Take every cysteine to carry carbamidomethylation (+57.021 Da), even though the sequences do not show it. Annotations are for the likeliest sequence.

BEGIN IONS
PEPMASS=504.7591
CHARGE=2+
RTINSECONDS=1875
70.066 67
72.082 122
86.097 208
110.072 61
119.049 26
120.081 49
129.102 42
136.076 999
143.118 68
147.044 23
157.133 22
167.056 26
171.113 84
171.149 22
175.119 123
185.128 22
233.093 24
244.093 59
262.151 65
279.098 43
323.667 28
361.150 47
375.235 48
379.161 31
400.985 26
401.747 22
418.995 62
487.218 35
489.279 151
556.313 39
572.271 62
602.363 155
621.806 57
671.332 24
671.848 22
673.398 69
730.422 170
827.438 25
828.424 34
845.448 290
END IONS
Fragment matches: 175.119 y1, 262.151 y2, 375.235 y3, 489.279 y4, 602.363 y5, 673.398 y6, 730.422 y7, 845.448 y8, 279.098 b2, 827.438 y8-18, 828.424 y8-17, 157.133 internal AL-28, 185.128 internal AL, 244.093 internal N(deam)GA, 86.097 immonium L/I, 136.076 immonium Y
Candidates:
* YN(deam)GALNISR [confident, 99%]
Precursor error: +0.0 ppm | Explained intensity: 70% | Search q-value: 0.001 | From protein: Probable acetyl-CoA acetyltransferase (atoB, Q0RDD4) | Protein positions: 164-172 | Measured neutral mass: 1007.504 Da | Order not fixed by the main ion series: none

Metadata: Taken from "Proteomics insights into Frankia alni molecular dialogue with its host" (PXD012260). The biological material was derived from Frankia alni ACN14a. Recorded for this sample: strain: ACN14a. The protease here was trypsin. Tandem mass spectra were obtained on Q Exactive.